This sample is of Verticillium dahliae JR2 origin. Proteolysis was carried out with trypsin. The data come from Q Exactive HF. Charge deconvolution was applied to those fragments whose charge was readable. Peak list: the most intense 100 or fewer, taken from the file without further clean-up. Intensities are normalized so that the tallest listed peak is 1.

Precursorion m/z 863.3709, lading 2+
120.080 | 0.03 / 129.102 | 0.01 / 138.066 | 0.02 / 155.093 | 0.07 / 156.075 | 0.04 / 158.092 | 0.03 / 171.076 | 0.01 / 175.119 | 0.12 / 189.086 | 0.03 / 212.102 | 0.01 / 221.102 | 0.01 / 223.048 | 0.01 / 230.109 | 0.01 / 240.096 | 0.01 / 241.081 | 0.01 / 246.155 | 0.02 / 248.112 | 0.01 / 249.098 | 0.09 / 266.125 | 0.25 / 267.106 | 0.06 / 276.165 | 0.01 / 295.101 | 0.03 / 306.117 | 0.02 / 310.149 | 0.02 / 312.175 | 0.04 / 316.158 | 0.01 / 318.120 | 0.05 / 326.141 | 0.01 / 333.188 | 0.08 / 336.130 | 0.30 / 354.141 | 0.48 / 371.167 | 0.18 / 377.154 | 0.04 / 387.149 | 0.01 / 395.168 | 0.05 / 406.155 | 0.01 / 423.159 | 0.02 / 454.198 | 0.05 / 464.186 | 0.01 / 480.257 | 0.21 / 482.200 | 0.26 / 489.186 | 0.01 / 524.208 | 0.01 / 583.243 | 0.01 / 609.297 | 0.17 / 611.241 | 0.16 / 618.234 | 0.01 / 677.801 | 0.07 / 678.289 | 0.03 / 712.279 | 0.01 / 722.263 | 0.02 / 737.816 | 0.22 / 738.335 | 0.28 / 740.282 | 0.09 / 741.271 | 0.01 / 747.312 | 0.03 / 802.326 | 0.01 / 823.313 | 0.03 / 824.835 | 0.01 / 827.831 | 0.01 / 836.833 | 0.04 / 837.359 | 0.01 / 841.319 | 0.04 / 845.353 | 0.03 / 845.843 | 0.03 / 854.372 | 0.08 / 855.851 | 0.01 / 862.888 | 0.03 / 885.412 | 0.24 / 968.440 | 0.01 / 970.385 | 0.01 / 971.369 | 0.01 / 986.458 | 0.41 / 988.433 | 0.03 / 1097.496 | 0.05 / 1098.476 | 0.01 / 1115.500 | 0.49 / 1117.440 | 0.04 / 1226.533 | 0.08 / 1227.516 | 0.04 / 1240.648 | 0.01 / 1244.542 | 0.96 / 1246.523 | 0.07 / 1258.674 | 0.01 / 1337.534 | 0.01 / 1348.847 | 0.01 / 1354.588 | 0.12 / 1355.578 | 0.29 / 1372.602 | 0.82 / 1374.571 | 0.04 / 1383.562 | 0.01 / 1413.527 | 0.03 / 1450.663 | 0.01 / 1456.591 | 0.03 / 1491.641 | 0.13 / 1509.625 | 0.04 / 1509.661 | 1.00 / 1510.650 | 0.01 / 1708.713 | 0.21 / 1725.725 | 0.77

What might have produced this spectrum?
1. SEHQEETFEEFSAR, 99%

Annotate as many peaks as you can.
120.080,imm(F)
158.092,y1-NH3+
175.119,y1+
189.086,a2+
246.155,y2+
266.125,HQ internal
316.158,y3-NH3+
333.188,y3+
336.130,b3-H2O+
354.141,b3+
377.154,EHQ-H2O internal
387.149,QEE internal
395.168,EHQ internal
464.186,b4-H2O+
480.257,y4+
482.200,b4+
524.208,EHQE internal
583.243,a5+
609.297,y5+
611.241,b5+
677.801,y11-H2O++
678.289,y11-NH3++
738.335,y6+
740.282,b6+
854.372,prec-H2O++
885.412,y7+
968.440,y8-H2O+
970.385,b8-H2O+
971.369,b8-NH3+
986.458,y8+
1097.496,y9-H2O+
1098.476,y9-NH3+
1115.500,y9+
1117.440,b9+
1226.533,y10-H2O+
1227.516,y10-NH3+
1244.542,y10+
1354.588,y11-H2O+
1355.578,y11-NH3+
1372.602,y11+
1491.641,y12-H2O+
1509.661,y12+
1725.725,prec+

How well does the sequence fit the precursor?
The error is -0.3 ppm relative to the theoretical m/z of 863.3712.